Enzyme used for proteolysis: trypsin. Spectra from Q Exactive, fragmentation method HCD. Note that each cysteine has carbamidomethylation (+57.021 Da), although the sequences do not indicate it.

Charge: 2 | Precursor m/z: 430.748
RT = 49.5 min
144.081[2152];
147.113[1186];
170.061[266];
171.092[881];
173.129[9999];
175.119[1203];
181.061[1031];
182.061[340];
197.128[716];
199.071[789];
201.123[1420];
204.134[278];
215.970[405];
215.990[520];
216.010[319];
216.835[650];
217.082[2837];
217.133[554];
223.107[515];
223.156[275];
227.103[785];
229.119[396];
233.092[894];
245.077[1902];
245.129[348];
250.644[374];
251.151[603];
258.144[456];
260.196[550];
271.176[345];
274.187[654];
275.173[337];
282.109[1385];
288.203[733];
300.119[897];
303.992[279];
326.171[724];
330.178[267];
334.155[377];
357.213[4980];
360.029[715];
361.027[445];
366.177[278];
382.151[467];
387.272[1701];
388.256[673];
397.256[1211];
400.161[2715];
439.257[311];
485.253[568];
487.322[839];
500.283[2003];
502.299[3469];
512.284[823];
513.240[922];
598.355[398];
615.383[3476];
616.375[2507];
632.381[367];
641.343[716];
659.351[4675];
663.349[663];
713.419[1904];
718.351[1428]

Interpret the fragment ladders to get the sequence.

With m/z 430.748 and charge 2+, the precursor has a neutral mass of 859.481 Da.

Beginning at water plus a proton (19.018), read the y ions from the C-terminus:
y1 147.113: +128.095 = K
y2 275.173: +128.060 = Q
y3 388.256: +113.083 = L/I
y4 487.322: +99.066 = V
y6 713.419: +226.097 = a gap (could be E + P, in either order)
From the last y ion to the whole peptide (MH+): 147.07 = F

Sequence with mass gaps: F[gap 226.097]VLQK. Each L may be isoleucine.

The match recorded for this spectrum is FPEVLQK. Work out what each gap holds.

PE weighs 226.095, for the gap of 226.097.
The peptide's calculated mass is 859.480 Da.

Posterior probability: 99%
Ion assignments: [(147.113, "y1"), (275.173, "y2"), (388.256, "y3"), (487.322, "y4"), (713.419, "y6"), (357.213, "y6²⁺"), (245.129, "b2"), (258.144, "y2-NH3"), (598.355, "y5-H2O"), (217.133, "a2")]